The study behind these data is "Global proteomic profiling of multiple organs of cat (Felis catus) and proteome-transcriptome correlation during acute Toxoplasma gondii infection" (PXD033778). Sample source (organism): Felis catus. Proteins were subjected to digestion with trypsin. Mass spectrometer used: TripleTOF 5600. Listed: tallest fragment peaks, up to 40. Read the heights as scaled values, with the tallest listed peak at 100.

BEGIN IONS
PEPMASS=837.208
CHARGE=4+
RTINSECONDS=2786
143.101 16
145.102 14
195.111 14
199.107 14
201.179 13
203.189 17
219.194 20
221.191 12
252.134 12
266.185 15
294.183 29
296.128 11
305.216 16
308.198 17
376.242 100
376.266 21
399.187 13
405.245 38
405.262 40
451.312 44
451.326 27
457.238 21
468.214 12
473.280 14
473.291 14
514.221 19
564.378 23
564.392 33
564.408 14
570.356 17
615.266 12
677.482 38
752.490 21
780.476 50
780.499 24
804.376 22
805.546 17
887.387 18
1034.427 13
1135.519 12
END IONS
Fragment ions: cleaved tag = 305.216; y1 = 451.312; y2 = 564.408; b3 = 570.356; y3 = 677.482; b5 = 780.499; y4 = 805.546
Potential peptides:
1. [iTRAQ8plex]-APPPLPPVYSMETETPTAEDIQLLK[iTRAQ8plex], fairly confident, 90%
Explained intensity: 19%; Cleavages seen: 6 of 24; Taxon: Felis catus; Precursor neutral mass: 3344.803 Da